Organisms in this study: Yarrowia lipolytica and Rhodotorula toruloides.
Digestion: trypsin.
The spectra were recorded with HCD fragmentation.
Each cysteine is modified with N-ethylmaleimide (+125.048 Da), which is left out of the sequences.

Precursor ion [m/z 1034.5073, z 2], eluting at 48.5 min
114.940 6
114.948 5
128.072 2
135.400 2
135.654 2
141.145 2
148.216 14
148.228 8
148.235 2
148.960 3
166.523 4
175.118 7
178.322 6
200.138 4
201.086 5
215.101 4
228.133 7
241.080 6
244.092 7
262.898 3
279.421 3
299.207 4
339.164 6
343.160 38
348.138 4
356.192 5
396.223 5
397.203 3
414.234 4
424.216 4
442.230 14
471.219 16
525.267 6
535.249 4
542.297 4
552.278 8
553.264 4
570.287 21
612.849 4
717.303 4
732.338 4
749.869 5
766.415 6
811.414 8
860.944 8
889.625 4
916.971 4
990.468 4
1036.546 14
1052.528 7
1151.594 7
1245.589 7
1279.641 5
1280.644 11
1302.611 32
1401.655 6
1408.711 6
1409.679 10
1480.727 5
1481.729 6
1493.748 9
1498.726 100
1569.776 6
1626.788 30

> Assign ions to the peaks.
200.138 = int. QV-CO | 201.086 = y2-H2O | 215.101 = b2 | 228.133 = int. QV | 244.092 = int. DQ | 343.160 = b3 | 348.138 = y3 | 356.192 = int. QQV | 414.234 = a4 | 424.216 = b4-H2O | 442.230 = b4 | 552.278 = b6-H2O | 553.264 = b6-NH3 | 570.287 = b6 | 749.869 = y14++ | 766.415 = b8 | 811.414 = b16++ | 860.944 = b17++ | 1036.546 = b11 | 1245.589 = y11 | 1302.611 = y12 | 1480.727 = y14-H2O | 1481.729 = y14-H2O isotope | 1493.748 = b15 | 1498.726 = y14 | 1569.776 = y15 | 1626.788 = y16

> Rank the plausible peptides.
VDQVGAPVGGRPTMQQVEEA
Match probability: 0.99
Other possibilities: none